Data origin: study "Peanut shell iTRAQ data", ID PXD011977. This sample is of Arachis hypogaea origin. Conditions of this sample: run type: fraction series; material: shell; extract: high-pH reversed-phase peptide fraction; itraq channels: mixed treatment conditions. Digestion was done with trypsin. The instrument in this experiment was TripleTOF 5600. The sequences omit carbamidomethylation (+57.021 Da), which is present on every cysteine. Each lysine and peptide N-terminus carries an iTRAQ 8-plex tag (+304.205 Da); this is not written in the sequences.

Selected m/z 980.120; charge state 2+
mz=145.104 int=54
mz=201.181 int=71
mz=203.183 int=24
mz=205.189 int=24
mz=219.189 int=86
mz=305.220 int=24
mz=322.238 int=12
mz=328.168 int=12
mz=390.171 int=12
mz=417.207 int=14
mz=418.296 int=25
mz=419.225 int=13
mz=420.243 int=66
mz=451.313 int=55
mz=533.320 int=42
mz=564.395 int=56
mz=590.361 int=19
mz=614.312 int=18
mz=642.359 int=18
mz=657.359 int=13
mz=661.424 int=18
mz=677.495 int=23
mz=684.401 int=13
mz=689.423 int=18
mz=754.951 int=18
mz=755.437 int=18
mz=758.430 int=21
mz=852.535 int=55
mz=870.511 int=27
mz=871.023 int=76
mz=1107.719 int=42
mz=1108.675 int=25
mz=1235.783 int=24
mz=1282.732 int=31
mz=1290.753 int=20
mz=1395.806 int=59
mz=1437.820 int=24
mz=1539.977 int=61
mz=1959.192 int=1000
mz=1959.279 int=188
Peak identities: 420.243: b1, 451.313: y1, 564.395: y2, 677.495: y3, 689.423: b6-H2O 2+, 754.951: b7 2+, 852.535: b2, 1282.732: b5, 1395.806: b6, 1539.977: y7
Best match: DKPFWIIK - 98%
Modified residues: only the fixed ones; Elemental formula: C74[13C]21H151N20[15N]3O20; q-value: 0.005; Taxon: Arachis hypogaea; Stretches of unproven order: P3-W5